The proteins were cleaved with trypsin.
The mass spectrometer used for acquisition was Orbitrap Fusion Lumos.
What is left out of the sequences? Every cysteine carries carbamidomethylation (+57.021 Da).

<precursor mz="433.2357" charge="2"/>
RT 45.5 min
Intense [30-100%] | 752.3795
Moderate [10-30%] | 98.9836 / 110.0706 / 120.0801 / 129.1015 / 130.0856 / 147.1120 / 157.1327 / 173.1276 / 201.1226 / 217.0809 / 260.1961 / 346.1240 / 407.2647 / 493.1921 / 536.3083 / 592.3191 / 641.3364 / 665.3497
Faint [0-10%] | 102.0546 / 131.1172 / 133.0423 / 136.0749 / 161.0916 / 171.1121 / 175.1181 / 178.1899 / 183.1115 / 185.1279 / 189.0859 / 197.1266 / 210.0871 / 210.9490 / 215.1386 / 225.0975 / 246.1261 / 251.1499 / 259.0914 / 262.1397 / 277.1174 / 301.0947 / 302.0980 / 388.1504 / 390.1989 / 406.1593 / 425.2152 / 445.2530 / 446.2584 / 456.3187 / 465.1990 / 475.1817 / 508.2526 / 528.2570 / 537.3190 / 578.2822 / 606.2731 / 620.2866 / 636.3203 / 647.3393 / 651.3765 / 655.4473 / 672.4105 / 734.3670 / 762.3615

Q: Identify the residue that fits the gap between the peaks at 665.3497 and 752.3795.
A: Subtraction gives 87.0298, which matches the residue mass of serine (S) (87.0320).

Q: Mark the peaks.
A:
mz,ion
102.05,imm. E
120.08,imm. F
129.10,y1-H2O
130.09,y1-NH3
147.11,y1
173.13,a2
183.11,b2-H2O
189.09,int(SE-CO)
201.12,b2
217.08,int(SE)
259.09,int(EE)
260.20,y2
277.12,int(EF)
346.12,int(SEE)
388.15,int(EEF-H2O)
390.20,int(EFL)
406.16,int(EEF)
407.26,y3
493.19,int(SEEF)
536.31,y4
578.28,a5
606.27,b5
647.34,y5-H2O
665.35,y5
734.37,y6-H2O
752.38,y6

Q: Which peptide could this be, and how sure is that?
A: ISEEFLK
Reliability: very strong